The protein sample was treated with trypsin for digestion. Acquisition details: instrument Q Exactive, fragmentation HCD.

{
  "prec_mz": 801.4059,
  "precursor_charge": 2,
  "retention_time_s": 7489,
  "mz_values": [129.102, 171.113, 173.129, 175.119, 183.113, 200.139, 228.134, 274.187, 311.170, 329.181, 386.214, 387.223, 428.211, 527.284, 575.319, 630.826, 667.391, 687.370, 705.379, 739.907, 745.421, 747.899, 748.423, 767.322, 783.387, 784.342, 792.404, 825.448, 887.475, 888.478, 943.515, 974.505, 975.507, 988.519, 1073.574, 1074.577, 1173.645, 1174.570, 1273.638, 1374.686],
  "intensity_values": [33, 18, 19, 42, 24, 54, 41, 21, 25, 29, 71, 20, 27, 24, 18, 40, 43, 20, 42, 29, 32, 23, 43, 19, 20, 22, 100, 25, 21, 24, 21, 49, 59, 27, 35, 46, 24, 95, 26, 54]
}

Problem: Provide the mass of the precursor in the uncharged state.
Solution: Take the m/z, subtract 1.00728, multiply what remains by 2, and you get 1600.797 Da.

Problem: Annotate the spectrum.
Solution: 175.119 (y1), 575.319 (y5), 745.421 (y7), 1174.570 (y11), 1273.638 (y12), 1374.686 (y13), 228.134 (b2), 329.181 (b3), 311.170 (b3-18), 200.139 (a2), 792.404 (prec-18^2)

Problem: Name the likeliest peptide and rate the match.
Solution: QVTVGENEGIESALR [probable, 90%]

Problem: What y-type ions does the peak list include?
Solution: y1, y5, y7, y11, y12 and y13.

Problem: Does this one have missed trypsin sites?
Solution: Zero.